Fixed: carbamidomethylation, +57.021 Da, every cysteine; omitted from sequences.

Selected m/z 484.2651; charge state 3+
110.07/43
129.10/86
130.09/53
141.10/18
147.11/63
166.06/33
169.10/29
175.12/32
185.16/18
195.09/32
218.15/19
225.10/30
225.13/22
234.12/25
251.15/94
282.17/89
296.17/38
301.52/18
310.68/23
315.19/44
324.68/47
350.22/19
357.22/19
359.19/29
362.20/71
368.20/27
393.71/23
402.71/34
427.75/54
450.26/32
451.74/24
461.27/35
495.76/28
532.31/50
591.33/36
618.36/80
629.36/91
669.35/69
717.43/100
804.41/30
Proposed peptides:
  ISRPHGSSPAVGSAK - secure, 99%
Modifications: none
Chemical formula: C61H103N21O20
Theoretical neutral mass: 1449.7688 Da
Intensity explained: 59%
Cleavages seen: 11 of 14
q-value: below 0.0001
Neutral mass: 1449.773 Da
Residues whose order the peaks leave open: S2-R3, P4-H5, G12-S13
Annotation: y7 = 629.36; y1-H2O = 129.10; y4 = 362.20; y14 2+ = 669.35; y1 = 147.11; y1-NH3 = 130.09; y6 = 532.31; b6 2+ = 324.68; y7 2+ = 315.19; immonium H = 110.07; b5 2+ = 296.17; b5 = 591.33; y5 = 461.27; b8-H2O 2+ = 402.71; int(HG) = 195.09; b8-H2O = 804.41; b7-H2O 2+ = 359.19; int(PA) = 169.10; b10 2+ = 495.76; b7 2+ = 368.20; y9-NH3 2+ = 393.71; b3 = 357.22; y2 = 218.15; int(PA-CO) = 141.10

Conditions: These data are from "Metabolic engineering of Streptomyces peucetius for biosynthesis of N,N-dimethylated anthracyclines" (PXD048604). Biological source: Streptomyces peucetius subsp. caesius. Proteins were digested with trypsin. The peptide ions were fragmented by HCD; the mass spectrometer was Q Exactive HF.